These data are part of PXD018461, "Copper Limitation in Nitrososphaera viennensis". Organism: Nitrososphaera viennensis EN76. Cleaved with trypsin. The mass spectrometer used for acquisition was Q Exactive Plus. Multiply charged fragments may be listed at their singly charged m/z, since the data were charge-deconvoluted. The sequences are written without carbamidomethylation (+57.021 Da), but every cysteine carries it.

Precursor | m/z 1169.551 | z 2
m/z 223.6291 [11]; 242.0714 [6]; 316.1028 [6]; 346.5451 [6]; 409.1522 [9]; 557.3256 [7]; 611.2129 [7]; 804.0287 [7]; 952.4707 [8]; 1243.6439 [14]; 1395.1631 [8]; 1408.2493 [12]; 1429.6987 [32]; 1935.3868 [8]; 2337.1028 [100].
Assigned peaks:
y8+ 952.4707
y10+ +KY 1243.6439
y12+ +AD 1429.6987
b3+ +CFT 409.1522
Ranked matches: {"CFTCGGLIADKYGEYSNRVK": "possible, 60%"}
Observed mass: 2337.087 Da